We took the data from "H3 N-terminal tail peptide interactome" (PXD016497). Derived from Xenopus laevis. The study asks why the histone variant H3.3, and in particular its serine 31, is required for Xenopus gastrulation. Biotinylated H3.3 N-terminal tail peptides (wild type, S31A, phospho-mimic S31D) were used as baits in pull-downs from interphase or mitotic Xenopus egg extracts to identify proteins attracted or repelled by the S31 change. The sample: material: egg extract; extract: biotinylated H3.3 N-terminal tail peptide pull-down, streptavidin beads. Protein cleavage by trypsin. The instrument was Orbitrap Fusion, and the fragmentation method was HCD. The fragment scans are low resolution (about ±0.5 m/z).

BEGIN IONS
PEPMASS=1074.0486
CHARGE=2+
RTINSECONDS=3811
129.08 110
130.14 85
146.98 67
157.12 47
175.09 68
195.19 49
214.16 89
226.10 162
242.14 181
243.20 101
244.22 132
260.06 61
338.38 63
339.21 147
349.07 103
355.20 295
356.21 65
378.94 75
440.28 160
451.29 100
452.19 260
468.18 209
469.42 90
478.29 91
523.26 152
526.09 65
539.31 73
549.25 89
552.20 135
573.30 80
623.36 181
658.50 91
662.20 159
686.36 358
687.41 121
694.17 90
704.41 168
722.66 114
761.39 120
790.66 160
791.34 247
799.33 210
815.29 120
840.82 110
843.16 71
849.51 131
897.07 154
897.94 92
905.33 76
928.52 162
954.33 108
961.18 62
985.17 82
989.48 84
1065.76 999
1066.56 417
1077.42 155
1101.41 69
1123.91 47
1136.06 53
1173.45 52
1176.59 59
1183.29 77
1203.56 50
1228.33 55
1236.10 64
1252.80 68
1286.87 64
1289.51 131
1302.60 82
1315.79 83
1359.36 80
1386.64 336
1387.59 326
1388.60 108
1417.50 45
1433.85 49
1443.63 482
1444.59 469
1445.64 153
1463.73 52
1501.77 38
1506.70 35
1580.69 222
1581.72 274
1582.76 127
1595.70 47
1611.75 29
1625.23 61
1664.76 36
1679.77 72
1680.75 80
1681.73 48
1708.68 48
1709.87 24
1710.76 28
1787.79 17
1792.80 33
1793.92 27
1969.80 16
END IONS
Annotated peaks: 175.09 = y1 +R, 349.07 = y3 +AC, 478.29 = y4 +E, 549.25 = y5 +A, 662.20 = y6 +L, 905.33 = y8 +QD, 1077.42 = y10 +AT, 1289.51 = y12 +PD, 1386.64 = y13 +P, 1443.63 = y14 +G, 1580.69 = y15 +H, 1679.77 = y16 +V, 840.82 = y16++, 1792.80 = y17 +I, 897.07 = y17++, 242.14 = b2 +QL, 355.20 = b3 +I, 468.18 = b4 +I, 704.41 = b6 +VH, 761.39 = b7 +G, 157.12 = y1-H2O, 260.06 = y2-H2O, 989.48 = y9-NH3, 451.29 = b4-NH3, 686.36 = b6-H2O, 1581.72 = b15-NH3, 214.16 = a2, 440.28 = a4, 356.21 = b3 isotope, 1387.59 = y13 isotope, 1444.59 = y14 isotope, 1582.76 = b15-NH3 isotope, 1680.75 = y16 isotope, 1793.92 = y17 isotope
ID: QLIIVHGPPDATQDLAEACR
Assignment confidence: 0.99
Mods: none
Chemical formula: C92H151N27O30S
Calculated mass: 2146.0841 Da
Precursor error: -0.7 ppm
Cleavages seen: 14 of 19
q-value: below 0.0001
Measured neutral mass: 2146.083 Da
Order not shown by the fragments: Q1-L2, P9-D10, A11-T12, Q13-D14, A18-C19